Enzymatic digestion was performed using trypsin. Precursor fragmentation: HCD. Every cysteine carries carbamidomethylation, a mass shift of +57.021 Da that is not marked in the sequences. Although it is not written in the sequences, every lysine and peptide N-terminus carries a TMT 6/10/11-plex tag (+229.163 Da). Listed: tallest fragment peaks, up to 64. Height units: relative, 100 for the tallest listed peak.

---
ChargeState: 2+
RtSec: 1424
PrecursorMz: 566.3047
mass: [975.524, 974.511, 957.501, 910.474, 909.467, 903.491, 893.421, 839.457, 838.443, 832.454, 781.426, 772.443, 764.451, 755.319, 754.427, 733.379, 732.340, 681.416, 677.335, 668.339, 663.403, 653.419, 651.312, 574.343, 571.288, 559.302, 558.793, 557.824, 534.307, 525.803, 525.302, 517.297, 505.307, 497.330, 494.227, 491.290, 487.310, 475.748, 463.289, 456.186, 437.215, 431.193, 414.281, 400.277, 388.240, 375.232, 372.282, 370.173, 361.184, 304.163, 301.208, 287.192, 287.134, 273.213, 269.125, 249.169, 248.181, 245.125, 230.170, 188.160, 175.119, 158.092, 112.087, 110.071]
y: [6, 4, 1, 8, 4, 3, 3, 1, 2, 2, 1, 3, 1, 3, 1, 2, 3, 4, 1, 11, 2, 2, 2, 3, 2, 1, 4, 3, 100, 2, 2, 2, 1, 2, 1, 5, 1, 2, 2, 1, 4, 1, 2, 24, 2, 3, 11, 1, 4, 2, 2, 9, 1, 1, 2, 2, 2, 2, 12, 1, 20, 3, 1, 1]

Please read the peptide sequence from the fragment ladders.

In neutral form, the 2+ precursor at m/z 566.3047 has a mass of 1130.595 Da.

y ions, from the C-terminus, starting at water plus a proton (19.018):
y1 175.119: +156.101 = R
y2 304.163: +129.044 = E
y? 732.340: +428.177 = an unresolved gap
Final y -> MH+: 399.26 = a gap that fits A + V, or G + L/I, after taking off the terminal +229.16 (order open)

From the N-terminus, the b series, with one proton (1.007) as its origin:
b1 287.192: +286.185 = G with the terminal +229.16
b2 400.277: +113.085 = L/I
b3 497.330: +97.053 = P
b5 681.416: +184.086 = a gap that fits P + S (order open)
b7 957.501: +276.085 = a gap that fits E + M(+15.99) (order open)
End of the b ladder to MH+ - H2O: 156.09 = R

Across the two ladders, b 681.416 to the complement of y 304.163: 147.03 = M(+15.99)

That gives GLP[184.086 Da]M[+15.9949]ER; these steps do not settle the rest. Leu and Ile weigh the same, so both are written L.

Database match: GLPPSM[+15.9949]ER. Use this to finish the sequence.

Gap 184.086 -> PS (184.085)
The peptide's calculated mass is 1130.596 Da.

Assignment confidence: high
Peak labels: 534.31 -> p-CH4SO^2, 400.28 -> b2, 175.12 -> y1, 230.17 -> intact tag, 668.34 -> y6-CH4SO, 372.28 -> a2, 287.19 -> b1, 681.42 -> b5, 732.34 -> y6, 158.09 -> y1-NH3, 653.42 -> a5, 663.40 -> b5-H2O, 304.16 -> y2, 571.29 -> y5-CH4SO, 497.33 -> b3, 957.50 -> b7, 764.45 -> b6-CH4SO, 287.13 -> y2-NH3, 781.43 -> y7-CH4SO, 112.09 -> immonium R-NH3
Looks chimeric with: AVSSPTVSR, 2+, precursor 566.83. Ions: 487.31 -> b3, 574.34 -> b4, 772.44 -> b6, 832.45 -> y8